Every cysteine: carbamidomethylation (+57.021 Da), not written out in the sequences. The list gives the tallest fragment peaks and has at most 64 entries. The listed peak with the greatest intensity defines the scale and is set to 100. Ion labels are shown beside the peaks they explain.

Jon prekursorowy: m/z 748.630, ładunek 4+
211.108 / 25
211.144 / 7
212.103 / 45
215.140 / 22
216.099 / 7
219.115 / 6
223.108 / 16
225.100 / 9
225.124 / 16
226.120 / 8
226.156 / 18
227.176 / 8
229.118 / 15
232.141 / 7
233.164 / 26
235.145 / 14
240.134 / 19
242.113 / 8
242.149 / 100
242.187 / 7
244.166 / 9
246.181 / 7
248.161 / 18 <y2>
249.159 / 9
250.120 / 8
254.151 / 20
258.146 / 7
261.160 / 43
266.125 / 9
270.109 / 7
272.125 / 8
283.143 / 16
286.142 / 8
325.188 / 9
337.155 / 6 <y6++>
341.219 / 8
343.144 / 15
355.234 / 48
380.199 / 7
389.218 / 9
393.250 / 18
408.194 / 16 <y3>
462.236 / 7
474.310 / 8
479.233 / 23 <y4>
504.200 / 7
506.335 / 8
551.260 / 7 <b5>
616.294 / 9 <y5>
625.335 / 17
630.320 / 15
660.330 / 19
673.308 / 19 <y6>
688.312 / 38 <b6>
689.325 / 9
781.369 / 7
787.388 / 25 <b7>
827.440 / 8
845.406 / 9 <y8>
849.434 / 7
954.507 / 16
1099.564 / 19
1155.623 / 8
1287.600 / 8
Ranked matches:
- ALNDHHVYLEGTLLKPNMVTAGHACTK isolated at M+1: moderate
- ALNDHHVYLEGTLLKPN[+0.9840]MVTAGHACTK: very low
Source protein: Fructose-bisphosphate aldolase B (ALDOB, P05062)
Protein positions: 216-242
Protein's organism: Homo sapiens
Neutral mass: 2990.491 Da (M+1 peak)

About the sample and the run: This one is from Homo sapiens. The sample: material: urinary exosomes. Enzyme: trypsin. Fragmentation by HCD.